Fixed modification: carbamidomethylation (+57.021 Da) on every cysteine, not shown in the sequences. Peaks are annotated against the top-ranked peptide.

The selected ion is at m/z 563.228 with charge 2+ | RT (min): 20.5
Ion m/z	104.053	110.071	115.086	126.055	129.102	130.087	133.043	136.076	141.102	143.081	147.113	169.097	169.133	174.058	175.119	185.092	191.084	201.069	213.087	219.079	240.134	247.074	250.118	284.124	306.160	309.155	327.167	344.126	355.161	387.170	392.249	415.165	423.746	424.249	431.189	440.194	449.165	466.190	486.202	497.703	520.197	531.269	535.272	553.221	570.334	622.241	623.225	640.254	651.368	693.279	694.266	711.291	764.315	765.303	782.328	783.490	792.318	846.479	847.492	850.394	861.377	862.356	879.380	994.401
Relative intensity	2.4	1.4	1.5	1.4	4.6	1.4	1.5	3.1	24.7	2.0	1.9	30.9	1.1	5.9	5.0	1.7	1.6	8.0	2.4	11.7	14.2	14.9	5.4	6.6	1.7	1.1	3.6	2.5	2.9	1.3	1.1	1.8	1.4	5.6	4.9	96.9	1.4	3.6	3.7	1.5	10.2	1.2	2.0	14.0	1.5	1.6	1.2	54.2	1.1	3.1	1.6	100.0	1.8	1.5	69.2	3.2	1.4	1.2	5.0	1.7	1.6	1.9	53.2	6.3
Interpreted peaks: y1 = 175.119, y2 = 306.160, y3 = 466.190, y4 = 553.221, y5 = 640.254, y6 = 711.291, y7 = 782.328, y8 = 879.380, y8^2 = 440.194, y9 = 994.401, y9^2 = 497.703, b2 = 247.074, b3 = 344.126, b4 = 415.165, b5 = 486.202, y3-NH3 = 449.165, y5-H2O = 622.241, y5-NH3 = 623.225, y6-H2O = 693.279, y6-NH3 = 694.266, y7-H2O = 764.315, y7-NH3 = 765.303, y8-H2O = 861.377, y8-NH3 = 862.356, y8-H2O^2 = 431.189, a2 = 219.079, a4 = 387.170, internal-AA-CO = 115.086, internal-PA-CO = 141.102, internal-AA = 143.081, internal-PA = 169.097, internal-DP-CO = 185.092, internal-DP = 213.087, internal-PAA = 240.134, internal-DPA = 284.124, internal-PAAS = 327.167, internal-DPAA = 355.161, M immonium = 104.053, C(cam) immonium = 133.043
Best hit: MDPAASSCMR (prob. 99%)
Formula: C42H72N14O16S3
Theoretical neutral mass: 1124.4413 Da
Bond coverage: 9 of 9
Observed mass: 1124.441 Da
Order not fixed by the main ion series: none

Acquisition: The sample: run type: standard. Dissociation method: HCD. The sample consists of synthetic peptides.